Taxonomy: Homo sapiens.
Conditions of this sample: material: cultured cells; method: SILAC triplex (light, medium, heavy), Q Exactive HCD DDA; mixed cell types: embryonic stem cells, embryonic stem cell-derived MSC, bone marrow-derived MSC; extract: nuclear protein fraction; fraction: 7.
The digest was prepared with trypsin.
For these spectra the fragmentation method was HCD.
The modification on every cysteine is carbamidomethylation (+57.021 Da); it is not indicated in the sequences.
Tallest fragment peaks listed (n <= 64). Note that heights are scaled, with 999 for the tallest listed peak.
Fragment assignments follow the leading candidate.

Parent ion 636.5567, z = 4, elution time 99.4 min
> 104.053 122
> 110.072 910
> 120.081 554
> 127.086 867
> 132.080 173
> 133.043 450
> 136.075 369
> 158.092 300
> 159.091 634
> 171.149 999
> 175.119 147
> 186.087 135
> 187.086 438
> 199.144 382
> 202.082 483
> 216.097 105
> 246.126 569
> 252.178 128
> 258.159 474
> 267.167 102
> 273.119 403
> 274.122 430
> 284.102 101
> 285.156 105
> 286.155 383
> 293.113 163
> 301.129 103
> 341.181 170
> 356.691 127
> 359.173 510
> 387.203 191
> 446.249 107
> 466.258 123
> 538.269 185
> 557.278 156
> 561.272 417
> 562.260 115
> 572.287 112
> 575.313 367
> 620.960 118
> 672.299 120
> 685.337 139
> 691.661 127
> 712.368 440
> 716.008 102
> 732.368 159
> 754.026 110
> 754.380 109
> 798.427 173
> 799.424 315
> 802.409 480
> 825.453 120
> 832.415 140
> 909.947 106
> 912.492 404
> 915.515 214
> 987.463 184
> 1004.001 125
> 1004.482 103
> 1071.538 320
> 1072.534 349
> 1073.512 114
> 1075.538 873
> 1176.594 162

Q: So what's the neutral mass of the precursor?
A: That works out to 2542.198 Da: (m/z − 1.00728) × 4.

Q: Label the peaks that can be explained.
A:
175.119 → y1
575.313 → y5
712.368 → y6
356.691 → y6²⁺
825.453 → y7
912.492 → y8
1075.538 → y9
1176.594 → y10
572.287 → y14³⁺
987.463 → y17²⁺
691.661 → y18³⁺
1072.534 → y19²⁺
286.155 → b2
685.337 → b6
158.092 → y1-NH3
258.159 → a2
285.156 → internal NAV
110.072 → imm. H
133.043 → imm. C(cam)
136.075 → imm. Y
159.091 → imm. W

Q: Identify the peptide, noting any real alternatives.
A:
* VWNAVDSGHCLQTYSLHTEAVR (prob. 0.99)